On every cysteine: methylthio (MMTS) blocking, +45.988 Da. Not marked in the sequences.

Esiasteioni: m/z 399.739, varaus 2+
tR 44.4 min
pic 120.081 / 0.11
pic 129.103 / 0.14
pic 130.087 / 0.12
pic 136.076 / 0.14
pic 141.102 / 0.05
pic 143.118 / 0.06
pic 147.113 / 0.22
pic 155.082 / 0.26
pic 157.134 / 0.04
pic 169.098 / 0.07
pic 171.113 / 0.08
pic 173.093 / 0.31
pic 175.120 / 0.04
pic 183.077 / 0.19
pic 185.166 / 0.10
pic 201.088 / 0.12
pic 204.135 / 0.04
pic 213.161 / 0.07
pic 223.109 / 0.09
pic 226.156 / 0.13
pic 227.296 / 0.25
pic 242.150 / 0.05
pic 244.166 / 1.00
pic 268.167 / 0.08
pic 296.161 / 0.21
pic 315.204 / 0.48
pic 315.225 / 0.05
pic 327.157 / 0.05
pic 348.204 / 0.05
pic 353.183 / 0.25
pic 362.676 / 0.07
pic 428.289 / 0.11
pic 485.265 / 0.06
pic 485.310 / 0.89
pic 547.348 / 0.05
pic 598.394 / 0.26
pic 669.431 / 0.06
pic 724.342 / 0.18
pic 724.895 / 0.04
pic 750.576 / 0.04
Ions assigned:
147.113,y1 +K
244.166,y2 +P
315.204,y3 +A
428.289,y4 +L
485.310,y5 +G
598.394,y6 +L
669.431,y7 +A
201.088,b2 +EA
129.103,y1-H2O
130.087,y1-NH3
226.156,y2-H2O
183.077,b2-H2O
296.161,b3-H2O
353.183,b4-H2O
173.093,a2
141.102,int. AP-CO
143.118,int. LG-CO
169.098,int. AP
171.113,int. LG
242.150,int. ALG
Leading candidate: EALGLAPK
Probability correct: 0.99
Mods: none
Formula: C36H63N9O11
Matched intensity: 73%
Precursor neutral mass: 797.463 Da
Order not fixed by the main ion series: none

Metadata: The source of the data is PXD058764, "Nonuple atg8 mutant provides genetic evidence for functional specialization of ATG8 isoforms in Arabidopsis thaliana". The sample material stems from Arabidopsis thaliana. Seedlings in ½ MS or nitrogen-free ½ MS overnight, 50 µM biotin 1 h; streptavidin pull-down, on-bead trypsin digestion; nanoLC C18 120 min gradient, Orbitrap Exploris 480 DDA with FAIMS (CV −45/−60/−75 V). Protein digestion was performed with trypsin. Mass spectrometer: Orbitrap Exploris 480. Fragmentation method: HCD.